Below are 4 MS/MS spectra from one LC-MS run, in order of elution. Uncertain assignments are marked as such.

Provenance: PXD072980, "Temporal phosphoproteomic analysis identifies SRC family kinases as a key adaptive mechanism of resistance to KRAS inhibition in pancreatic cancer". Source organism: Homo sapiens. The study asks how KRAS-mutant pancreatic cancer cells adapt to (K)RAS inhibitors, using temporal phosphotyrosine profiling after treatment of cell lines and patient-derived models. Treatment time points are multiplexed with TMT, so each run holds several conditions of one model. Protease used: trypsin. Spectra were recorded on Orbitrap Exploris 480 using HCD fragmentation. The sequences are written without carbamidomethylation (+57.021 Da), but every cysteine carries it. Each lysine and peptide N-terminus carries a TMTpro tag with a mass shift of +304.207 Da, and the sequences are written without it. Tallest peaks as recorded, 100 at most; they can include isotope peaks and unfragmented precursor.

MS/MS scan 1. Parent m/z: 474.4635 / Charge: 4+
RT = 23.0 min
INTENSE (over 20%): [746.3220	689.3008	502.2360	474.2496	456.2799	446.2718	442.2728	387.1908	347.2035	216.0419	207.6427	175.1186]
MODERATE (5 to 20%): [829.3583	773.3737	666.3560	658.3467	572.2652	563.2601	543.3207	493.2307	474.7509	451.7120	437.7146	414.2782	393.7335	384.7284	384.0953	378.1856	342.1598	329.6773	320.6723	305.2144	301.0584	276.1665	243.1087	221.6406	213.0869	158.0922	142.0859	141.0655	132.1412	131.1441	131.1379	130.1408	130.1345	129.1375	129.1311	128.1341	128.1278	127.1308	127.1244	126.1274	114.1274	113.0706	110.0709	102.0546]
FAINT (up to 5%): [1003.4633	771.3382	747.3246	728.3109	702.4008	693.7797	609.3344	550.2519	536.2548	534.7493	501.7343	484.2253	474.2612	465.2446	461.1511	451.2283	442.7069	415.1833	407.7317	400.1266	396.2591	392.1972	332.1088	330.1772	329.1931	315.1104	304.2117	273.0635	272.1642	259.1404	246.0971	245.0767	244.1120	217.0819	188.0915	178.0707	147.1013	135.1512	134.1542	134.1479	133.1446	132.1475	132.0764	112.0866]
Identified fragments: no ion series assigned
Peptide call: unknown
Precursor neutral mass: 1893.825 Da

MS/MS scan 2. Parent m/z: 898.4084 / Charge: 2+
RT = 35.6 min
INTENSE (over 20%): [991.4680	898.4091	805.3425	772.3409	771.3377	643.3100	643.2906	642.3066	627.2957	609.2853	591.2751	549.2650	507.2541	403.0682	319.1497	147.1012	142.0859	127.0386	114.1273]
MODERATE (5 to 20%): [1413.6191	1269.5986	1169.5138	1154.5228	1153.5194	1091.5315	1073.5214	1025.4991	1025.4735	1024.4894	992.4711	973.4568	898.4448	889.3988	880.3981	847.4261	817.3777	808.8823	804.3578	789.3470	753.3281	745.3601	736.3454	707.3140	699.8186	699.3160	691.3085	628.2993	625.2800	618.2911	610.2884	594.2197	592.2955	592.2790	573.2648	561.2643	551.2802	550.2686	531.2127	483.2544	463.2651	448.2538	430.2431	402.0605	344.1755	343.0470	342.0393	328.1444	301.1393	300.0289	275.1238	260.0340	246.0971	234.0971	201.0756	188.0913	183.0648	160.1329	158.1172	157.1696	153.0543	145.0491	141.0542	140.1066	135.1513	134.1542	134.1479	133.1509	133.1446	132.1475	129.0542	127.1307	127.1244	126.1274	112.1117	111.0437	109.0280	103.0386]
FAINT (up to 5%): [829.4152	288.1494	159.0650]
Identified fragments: no ion series assigned
Peptide call: unknown
Precursor neutral mass: 1794.802 Da

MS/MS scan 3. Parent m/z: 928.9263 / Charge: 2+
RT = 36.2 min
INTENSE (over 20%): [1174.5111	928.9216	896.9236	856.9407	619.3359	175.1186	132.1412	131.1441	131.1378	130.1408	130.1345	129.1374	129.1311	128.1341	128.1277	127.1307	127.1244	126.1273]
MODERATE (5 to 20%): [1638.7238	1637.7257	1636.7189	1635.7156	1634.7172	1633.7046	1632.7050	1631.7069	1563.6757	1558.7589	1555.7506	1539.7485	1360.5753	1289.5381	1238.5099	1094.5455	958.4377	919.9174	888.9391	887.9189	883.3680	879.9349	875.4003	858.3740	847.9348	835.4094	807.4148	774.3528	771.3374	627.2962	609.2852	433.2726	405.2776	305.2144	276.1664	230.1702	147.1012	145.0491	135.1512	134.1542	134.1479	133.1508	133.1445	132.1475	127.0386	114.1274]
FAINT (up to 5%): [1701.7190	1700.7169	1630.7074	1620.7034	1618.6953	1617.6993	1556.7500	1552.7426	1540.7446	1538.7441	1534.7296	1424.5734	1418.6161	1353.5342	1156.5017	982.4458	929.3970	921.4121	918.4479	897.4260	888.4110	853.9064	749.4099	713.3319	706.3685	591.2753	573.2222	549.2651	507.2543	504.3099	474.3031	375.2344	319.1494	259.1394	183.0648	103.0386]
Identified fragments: 126.1273: reporter ion | 127.1244: reporter ion | 127.1307: reporter ion | 128.1277: reporter ion | 128.1341: reporter ion | 129.1311: reporter ion | 129.1374: reporter ion | 130.1345: reporter ion | 130.1408: reporter ion | 131.1378: reporter ion | 131.1441: reporter ion | 132.1412: reporter ion | 132.1475: reporter ion | 133.1445: reporter ion | 133.1508: reporter ion | 134.1479: reporter ion | 134.1542: reporter ion | 135.1512: reporter ion | 175.1186: y1+ | 259.1394: y2-NH3+ | 276.1664: y2+ | 305.2144: whole tag | 375.2344: y3+ | 405.2776: a1+ | 433.2726: b1+ | 474.3031: y4+ | 504.3099: b2+ | 619.3359: b3+ | 706.3685: b4+ | 774.3528: y6+ | 807.4148: a5+ | 835.4094: b5+ | 858.3740: y7-NH3+ | 875.4003: y7+ | 879.9349: prec-H3PO4++ | 896.9236: prec-CH4SO++ | 897.4260: prec-CH4SO++ 13C | 918.4479: b6-CH4SO+ | 919.9174: prec-H2O++ | 928.9216: prec++ | 958.4377: y8-CH4SO+ | 982.4458: b6+ | 1174.5111: y10-CH4SO+ | 1238.5099: y10+ | 1289.5381: y11-CH4SO+ | 1353.5342: y11+ | 1360.5753: y12-CH4SO+ | 1418.6161: b10-CH4SO+ | 1424.5734: y12+ | 1563.6757: b11-H2O+
Peptide call: QADSEM(+15.99)TGY(+79.97)VVTR, 99%
Matched intensity: 70%
Protein match: Mitogen-activated protein kinase 12 (MAPK12, P53778)
Precursor neutral mass: 1855.838 Da

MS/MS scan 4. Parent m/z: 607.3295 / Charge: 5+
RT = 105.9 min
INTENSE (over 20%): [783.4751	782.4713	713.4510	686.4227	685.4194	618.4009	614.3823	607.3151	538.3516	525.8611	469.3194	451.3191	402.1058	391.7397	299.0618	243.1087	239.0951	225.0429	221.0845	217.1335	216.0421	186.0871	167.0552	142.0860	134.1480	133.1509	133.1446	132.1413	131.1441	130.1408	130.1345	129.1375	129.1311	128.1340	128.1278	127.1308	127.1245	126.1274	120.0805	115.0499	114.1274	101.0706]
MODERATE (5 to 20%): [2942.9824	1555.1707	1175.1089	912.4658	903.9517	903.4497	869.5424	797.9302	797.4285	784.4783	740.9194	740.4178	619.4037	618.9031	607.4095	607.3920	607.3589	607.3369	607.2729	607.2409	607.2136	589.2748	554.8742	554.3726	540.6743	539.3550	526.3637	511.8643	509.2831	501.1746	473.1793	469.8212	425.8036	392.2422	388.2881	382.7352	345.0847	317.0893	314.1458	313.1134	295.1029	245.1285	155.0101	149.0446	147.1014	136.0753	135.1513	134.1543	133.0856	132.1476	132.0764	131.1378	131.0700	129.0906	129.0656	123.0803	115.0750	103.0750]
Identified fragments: no ion series assigned
Peptide call: unknown
Precursor neutral mass: 3031.611 Da